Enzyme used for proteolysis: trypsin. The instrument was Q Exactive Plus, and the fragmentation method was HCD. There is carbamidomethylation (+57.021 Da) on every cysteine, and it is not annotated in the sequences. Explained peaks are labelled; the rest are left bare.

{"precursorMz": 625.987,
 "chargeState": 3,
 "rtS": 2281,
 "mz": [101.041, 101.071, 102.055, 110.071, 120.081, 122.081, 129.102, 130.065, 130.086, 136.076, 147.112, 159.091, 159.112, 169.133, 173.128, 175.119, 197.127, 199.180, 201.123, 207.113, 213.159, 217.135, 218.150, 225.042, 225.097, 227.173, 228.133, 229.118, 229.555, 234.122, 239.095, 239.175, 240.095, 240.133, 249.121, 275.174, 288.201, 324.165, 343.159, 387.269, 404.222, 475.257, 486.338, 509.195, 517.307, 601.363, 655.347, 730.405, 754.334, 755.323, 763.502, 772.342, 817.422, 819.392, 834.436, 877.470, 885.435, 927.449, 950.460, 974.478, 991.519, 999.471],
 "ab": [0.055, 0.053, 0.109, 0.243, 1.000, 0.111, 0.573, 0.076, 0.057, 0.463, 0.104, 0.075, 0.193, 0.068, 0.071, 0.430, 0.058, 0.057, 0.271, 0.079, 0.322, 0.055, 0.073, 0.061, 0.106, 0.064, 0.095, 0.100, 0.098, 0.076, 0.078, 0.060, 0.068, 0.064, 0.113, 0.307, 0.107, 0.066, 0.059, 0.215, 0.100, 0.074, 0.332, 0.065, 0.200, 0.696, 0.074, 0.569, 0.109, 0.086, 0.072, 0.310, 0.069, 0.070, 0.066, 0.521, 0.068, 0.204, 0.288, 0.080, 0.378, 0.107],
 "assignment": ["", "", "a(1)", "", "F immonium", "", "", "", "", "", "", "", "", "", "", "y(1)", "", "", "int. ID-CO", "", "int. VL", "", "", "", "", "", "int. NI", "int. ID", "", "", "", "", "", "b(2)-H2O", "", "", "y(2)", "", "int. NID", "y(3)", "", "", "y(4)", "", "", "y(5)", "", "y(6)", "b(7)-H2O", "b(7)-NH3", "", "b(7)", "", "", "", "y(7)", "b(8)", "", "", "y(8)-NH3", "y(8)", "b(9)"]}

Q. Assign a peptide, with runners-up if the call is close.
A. EKDGNIDINFEDVVLR (0.99)